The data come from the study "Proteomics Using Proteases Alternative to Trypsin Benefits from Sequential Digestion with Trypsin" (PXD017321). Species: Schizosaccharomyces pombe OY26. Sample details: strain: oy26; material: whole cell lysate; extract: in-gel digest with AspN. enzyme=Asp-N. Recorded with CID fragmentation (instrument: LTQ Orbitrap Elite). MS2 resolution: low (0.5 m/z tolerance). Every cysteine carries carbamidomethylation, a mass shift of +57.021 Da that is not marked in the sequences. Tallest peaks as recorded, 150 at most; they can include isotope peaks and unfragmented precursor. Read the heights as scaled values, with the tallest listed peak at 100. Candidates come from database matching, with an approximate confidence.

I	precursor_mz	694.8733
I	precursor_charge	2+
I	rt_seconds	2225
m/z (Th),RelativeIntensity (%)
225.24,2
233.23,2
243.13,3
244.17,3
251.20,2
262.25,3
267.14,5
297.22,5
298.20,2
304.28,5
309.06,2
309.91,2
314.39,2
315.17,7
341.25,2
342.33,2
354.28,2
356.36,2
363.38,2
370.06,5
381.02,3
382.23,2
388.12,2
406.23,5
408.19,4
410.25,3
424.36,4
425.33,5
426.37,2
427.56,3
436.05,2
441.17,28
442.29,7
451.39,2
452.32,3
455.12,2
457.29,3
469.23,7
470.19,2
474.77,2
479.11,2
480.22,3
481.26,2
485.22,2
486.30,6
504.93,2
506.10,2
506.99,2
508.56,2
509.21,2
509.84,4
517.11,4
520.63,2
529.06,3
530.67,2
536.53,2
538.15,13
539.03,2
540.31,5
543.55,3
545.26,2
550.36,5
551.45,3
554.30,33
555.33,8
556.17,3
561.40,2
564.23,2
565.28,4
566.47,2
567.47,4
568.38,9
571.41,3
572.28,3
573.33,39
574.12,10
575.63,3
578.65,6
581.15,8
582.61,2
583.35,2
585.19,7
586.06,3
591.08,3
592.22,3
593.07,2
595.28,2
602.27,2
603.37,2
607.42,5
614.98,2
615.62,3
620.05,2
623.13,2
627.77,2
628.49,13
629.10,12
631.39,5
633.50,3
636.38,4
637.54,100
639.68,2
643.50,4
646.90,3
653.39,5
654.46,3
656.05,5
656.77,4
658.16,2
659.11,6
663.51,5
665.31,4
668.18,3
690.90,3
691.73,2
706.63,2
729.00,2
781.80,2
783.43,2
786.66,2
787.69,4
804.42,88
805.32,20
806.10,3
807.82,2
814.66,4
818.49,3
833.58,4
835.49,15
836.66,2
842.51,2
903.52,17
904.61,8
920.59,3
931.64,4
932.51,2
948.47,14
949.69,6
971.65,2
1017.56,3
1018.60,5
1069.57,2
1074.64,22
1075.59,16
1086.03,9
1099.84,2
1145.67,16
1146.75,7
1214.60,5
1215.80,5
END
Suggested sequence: DKAGNVIHLHER
Confidence: 99%
Could also be: -
Mods: none
Mass error: +0.0 ppm
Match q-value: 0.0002
Protein match: Pyruvate carboxylase (pyr1, Q9UUE1)
Residues: 250-261
Observed mass: 1387.732 Da
Interpreted peaks: 441.17 y(3) | 554.30 y(4) | 804.42 y(6) | 903.52 y(7) | 1017.56 y(8) | 1074.64 y(9) | 538.15 y(9)++ | 1145.67 y(10) | 573.33 y(10)++ | 637.54 y(11)++ | 315.17 b(3) | 486.30 b(5) | 835.49 b(8) | 948.47 b(9) | 1214.60 b(11) | 628.49 y(11)-H2O++ | 297.22 b(3)-H2O | 354.28 b(4)-H2O | 469.23 b(5)-NH3 | 568.38 b(6)-NH3 | 442.29 y(3) M+1 | 470.19 b(5)-NH3 M+1 | 555.33 y(4) M+1 | 805.32 y(6) M+1 | 836.66 b(8) M+1 | 904.61 y(7) M+1 | 1075.59 y(9) M+1 | 1146.75 y(10) M+1